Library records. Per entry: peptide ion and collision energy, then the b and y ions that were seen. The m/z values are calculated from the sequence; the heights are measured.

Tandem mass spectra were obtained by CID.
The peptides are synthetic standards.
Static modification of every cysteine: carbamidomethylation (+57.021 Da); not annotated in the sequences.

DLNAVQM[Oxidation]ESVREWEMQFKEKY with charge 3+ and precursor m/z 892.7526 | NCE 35
284.1605 ... 18 y(4)^2+
310.1761 ... 45 y(2)
343.1612 ... 100 b(3)
414.1983 ... 172 b(4)
439.2187 ... 56 y(3)
487.2442 ... 23 y(7)^2+
513.2667 ... 77 b(5)
567.3137 ... 54 y(4)
630.3061 ... 28 b(11)^2+
641.3253 ... 35 b(6)
644.8052 ... 63 y(9)^2+
694.8274 ... 77 b(12)^2+
709.3265 ... 49 y(10)^2+
714.3821 ... 101 y(5)
787.3770 ... 224 y(11)^2+
787.8670 ... 224 b(13)^2+
788.3607 ... 130 b(7)
836.9113 ... 103 y(12)^2+
842.4407 ... 60 y(6)
852.3883 ... 105 b(14)^2+
880.4272 ... 190 y(13)^2+
917.4033 ... 39 b(8)
917.9086 ... 39 b(15)^2+
944.9485 ... 80 y(14)^2+
973.4811 ... 165 y(7)
981.9379 ... 50 b(16)^2+
1004.4354 ... 46 b(9)
1018.4662 ... 316 y(15)^2+
1055.4720 ... 99 b(17)^2+
1082.4955 ... 999 y(16)^2+
1102.5238 ... 178 y(8)
1103.5038 ... 96 b(10)
1132.0298 ... 894 y(17)^2+
1167.5483 ... 618 y(18)^2+
1184.0409 ... 271 b(19)^2+
1224.5697 ... 617 y(19)^2+
1248.0883 ... 84 b(20)^2+
1259.6049 ... 31 b(11)
1288.6030 ... 37 y(9)
1388.6475 ... 62 b(12)
1417.6456 ... 15 y(10)
1573.7468 ... 2 y(11)
1574.7268 ... 16 b(13)
1672.8152 ... 2 y(12)
1703.7694 ... 16 b(14)
1759.8472 ... 2 y(13)
1834.8098 ... 5 b(15)
1962.8684 ... 2 b(16)

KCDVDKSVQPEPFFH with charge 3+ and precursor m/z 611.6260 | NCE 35
252.1178 ... 3 b(4)^2+
274.1368 ... 3 y(4)^2+
289.1329 ... 21 b(2)
303.1452 ... 51 y(2)
373.6787 ... 9 b(6)^2+
387.1845 ... 72 y(6)^2+
404.1598 ... 23 b(3)
417.1947 ... 12 b(7)^2+
450.2136 ... 27 y(3)
451.2138 ... 25 y(7)^2+
466.7289 ... 69 b(8)^2+
503.2282 ... 53 b(4)
530.7582 ... 117 b(9)^2+
547.2664 ... 266 y(4)
579.2846 ... 30 b(10)^2+
608.3115 ... 1 y(10)^2+
618.2552 ... 141 b(5)
643.8059 ... 109 b(11)^2+
665.8250 ... 24 y(11)^2+
676.3090 ... 17 y(5)
692.3323 ... 14 b(12)^2+
715.3591 ... 97 y(12)^2+
746.3502 ... 75 b(6)
765.8665 ... 117 b(13)^2+
772.8726 ... 112 y(13)^2+
773.3617 ... 853 y(6)
833.3822 ... 23 b(7)
839.4007 ... 569 b(14)^2+
852.8879 ... 999 y(14)^2+
901.4203 ... 15 y(7)
932.4506 ... 121 b(8)
1000.4887 ... 17 y(8)
1060.5092 ... 70 b(9)
1087.5208 ... 32 y(9)
1157.5619 ... 3 b(10)
1215.6157 ... 5 y(10)
1286.6045 ... 3 b(11)
1330.6426 ... 6 y(11)
1544.7380 ... 1 y(13)

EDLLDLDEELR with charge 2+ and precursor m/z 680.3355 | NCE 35
245.0768 ... 67 b(2)
288.2030 ... 64 y(2)
331.1612 ... 3 y(5)^2+
358.1609 ... 161 b(3)
417.2456 ... 105 y(3)
445.2167 ... 2 y(7)^2+
471.2449 ... 96 b(4)
501.7588 ... 59 y(8)^2+
546.2882 ... 173 y(4)
558.3008 ... 96 y(9)^2+
586.2719 ... 105 b(5)
661.3151 ... 619 y(5)
699.3560 ... 80 b(6)
774.3992 ... 426 y(6)
814.3829 ... 49 b(7)
889.4261 ... 999 y(7)
943.4255 ... 27 b(8)
1002.5102 ... 256 y(8)
1072.4680 ... 31 b(9)
1115.5942 ... 70 y(9)
1185.5521 ... 45 b(10)

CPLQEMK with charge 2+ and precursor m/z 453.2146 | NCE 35
147.1128 ... 115 y(1)
258.0907 ... 121 b(2)
278.1533 ... 999 y(2)
324.6729 ... 58 y(5)^2+
371.1747 ... 286 b(3)
373.1993 ... 376 y(6)^2+
407.1959 ... 289 y(3)
499.2333 ... 112 b(4)
535.2545 ... 364 y(4)
628.2759 ... 842 b(5)
648.3385 ... 521 y(5)
745.3913 ... 212 y(6)
759.3164 ... 172 b(6)

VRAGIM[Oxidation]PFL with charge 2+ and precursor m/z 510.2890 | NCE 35
192.6213 ... 1 b(4)^2+
249.1634 ... 1 b(5)^2+
256.1768 ... 54 b(2)
279.1703 ... 15 y(2)
322.6811 ... 23 b(6)^2+
327.2139 ... 8 b(3)
371.2074 ... 85 b(7)^2+
376.2231 ... 629 y(3)
384.2354 ... 4 b(4)
444.7416 ... 999 b(8)^2+
497.3195 ... 114 b(5)
523.2585 ... 81 y(4)
636.3425 ... 5 y(5)
644.3549 ... 807 b(6)
693.3640 ... 3 y(6)
741.4076 ... 3 b(7)
764.4011 ... 90 y(7)
888.4760 ... 55 b(8)
920.5023 ... 3 y(8)

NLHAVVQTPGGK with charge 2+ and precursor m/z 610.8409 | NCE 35
204.1343 ... 4 y(2)
228.1343 ... 7 b(2)
261.1557 ... 18 y(3)
294.1610 ... 3 y(6)^2+
358.2085 ... 133 y(4)
365.1932 ... 108 b(3)
393.2294 ... 3 y(8)^2+
432.2403 ... 2 b(8)^2+
436.2303 ... 125 b(4)
459.2562 ... 63 y(5)
497.2774 ... 999 y(10)^2+
509.2774 ... 9 b(10)^2+
535.2987 ... 126 b(5)
553.8195 ... 64 y(11)^2+
587.3148 ... 76 y(6)
634.3671 ... 63 b(6)
686.3832 ... 203 y(7)
762.4257 ... 43 b(7)
785.4516 ... 273 y(8)
856.4887 ... 354 y(9)
863.4734 ... 68 b(8)
960.5261 ... 38 b(9)
993.5476 ... 81 y(10)
1017.5476 ... 6 b(10)
1074.5691 ... 20 b(11)
1106.6317 ... 6 y(11)